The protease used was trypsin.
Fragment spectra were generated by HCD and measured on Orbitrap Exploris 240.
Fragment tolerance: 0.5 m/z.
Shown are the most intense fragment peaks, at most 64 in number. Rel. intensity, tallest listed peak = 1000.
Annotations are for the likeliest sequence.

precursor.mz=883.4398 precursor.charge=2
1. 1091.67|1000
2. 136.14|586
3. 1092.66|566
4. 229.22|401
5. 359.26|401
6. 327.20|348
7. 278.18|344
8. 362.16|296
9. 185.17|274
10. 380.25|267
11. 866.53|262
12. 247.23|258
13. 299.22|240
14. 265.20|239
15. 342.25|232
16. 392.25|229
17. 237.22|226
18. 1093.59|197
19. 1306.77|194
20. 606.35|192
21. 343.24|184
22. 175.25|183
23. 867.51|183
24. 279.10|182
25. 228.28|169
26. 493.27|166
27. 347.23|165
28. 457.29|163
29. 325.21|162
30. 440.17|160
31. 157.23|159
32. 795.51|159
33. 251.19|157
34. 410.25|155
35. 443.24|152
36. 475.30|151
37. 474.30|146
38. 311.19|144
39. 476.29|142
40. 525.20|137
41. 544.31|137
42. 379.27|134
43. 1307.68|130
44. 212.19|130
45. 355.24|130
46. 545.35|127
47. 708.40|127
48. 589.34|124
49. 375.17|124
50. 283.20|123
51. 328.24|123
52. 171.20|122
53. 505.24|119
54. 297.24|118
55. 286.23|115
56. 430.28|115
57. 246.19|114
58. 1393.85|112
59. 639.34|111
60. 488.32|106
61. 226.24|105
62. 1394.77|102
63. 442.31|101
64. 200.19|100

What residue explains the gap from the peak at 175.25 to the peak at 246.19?
The distance between the peaks is 70.94, which fits the residue mass of alanine (A), 71.04.

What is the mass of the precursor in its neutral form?
Applying (m/z − 1.00728) × 2 yields 1764.865 Da.

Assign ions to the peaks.
136.14 immonium Y
157.23 a2 or y1-18
175.25 y1
185.17 b2
228.28 y2-18
229.22 y2-17
246.19 y2
286.23 b3
355.24 b4-18
359.26 y3
442.31 b5-18
457.29 y4-17
474.30 y4
708.40 y6
795.51 y7
866.53 y8
867.51 y8 isotope
1091.67 y10
1092.66 y10 isotope
1306.77 y13
1307.68 y13 isotope
1393.85 y14
1394.77 y14 isotope

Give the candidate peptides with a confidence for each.
IATSSGGTPQASYADIAR
Estimated confidence: 99%

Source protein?
Uncharacterized protein DDB_G0283697 isoform X1 (LOC409053, A0A7M7GV91), residues 767 to 784.

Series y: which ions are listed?
y1, y2, y3, y4, y6, y7, y8, y10, y13 and y14.